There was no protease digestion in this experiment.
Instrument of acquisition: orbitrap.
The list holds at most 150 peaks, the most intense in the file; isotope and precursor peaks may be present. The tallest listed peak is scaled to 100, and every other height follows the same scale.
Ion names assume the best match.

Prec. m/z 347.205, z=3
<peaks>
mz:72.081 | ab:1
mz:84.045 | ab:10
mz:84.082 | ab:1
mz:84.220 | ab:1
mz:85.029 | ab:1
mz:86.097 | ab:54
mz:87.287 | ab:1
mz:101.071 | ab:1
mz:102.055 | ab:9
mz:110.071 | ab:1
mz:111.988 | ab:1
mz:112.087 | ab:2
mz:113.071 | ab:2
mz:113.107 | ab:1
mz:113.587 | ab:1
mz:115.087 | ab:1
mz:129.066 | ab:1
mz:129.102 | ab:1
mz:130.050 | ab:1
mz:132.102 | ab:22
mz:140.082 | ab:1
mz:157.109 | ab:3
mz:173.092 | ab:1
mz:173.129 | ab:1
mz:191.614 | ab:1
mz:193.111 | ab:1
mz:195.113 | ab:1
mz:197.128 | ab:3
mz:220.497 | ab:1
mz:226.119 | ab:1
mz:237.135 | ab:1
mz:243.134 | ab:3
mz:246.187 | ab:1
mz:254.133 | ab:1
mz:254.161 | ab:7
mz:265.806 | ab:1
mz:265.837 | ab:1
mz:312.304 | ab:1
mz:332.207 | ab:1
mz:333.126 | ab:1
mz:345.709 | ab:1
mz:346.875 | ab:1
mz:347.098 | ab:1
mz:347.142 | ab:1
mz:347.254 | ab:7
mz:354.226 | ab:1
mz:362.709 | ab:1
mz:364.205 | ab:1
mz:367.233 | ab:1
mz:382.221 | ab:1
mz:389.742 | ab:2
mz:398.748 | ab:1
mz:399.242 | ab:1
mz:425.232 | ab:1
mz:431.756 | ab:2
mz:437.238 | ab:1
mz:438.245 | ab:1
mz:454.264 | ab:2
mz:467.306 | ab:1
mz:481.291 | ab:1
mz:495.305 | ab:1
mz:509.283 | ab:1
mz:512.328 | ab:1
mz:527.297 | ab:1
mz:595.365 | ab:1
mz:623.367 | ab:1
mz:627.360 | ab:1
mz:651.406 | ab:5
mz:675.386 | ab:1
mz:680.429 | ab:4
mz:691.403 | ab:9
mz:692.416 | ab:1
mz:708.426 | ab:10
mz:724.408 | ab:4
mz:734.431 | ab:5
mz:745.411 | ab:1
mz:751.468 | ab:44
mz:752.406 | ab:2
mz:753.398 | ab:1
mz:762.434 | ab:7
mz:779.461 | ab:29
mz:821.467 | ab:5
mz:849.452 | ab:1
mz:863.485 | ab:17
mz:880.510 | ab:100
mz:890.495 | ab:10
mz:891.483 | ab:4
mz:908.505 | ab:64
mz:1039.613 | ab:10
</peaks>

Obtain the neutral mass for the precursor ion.
That works out to 1038.593 Da: (m/z − 1.00728) × 3.

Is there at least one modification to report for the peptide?
No, nothing to report.

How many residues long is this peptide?
9 residues.

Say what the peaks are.
ion	m/z
y1 +L	132.102
b2 +RP	254.161
b3 +Q	382.221
b3^2+	191.614
b4 +I	495.305
b5 +R	651.406
b6 +G	708.426
b7 +A	779.461
b8 +E	908.505
y2-H2O	243.134
y5-H2O	527.297
b2-NH3	237.135
b6-NH3	691.403
b7-NH3	762.434
b8-H2O	890.495
b8-NH3	891.483
a3	354.226
a4	467.306
a6	680.429
a7	751.468
a8	880.510
internal-GA	129.066
internal-PQ	226.119
internal-PQIRGA	623.367
immonium E-H2O	84.045
immonium L/I	86.097
immonium Q	101.071
immonium E	102.055
immonium R-NH3	112.087

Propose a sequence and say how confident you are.
RPQIRGAEL (confidence 99%)

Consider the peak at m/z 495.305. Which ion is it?
m/z 495.305 corresponds to b4, i.e. the first 4 residues (RPQI), charge 1+.

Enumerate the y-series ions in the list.
y1.